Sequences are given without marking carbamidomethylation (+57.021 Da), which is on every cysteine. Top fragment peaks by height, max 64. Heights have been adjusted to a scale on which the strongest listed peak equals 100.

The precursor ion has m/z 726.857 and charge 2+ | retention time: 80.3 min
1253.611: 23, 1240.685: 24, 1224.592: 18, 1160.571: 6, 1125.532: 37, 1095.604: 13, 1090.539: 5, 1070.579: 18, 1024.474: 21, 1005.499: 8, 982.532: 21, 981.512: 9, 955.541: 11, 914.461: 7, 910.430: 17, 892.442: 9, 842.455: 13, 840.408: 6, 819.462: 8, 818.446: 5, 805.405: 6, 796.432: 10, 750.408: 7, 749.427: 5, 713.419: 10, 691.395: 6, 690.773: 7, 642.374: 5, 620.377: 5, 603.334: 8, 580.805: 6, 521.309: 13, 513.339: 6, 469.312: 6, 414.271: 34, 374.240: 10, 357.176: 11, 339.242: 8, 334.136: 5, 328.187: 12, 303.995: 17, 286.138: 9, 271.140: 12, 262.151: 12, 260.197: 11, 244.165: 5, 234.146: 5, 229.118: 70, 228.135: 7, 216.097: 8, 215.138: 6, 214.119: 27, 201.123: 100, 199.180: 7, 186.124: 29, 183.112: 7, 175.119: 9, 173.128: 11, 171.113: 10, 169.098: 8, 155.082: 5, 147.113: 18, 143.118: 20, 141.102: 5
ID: DIVTN[Deamidated]CEVFNLK - uncertain
Measured neutral mass: 1451.699 Da
Peak assignments:
147.113  y_1
201.123  a_2
229.118  b_2
260.197  y_2
328.187  b_3
374.240  y_3
521.309  y_4
620.377  y_5
749.427  y_6
1024.474  y_8
1125.532  y_9
1224.592  y_10

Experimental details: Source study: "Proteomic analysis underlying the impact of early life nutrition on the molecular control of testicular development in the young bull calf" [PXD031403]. Organism(s): Bos taurus. Conditions of this sample: material: testes parenchyma. The protein sample was treated with trypsin for digestion. The measurements used Q Exactive as the mass spectrometer and HCD for fragmentation.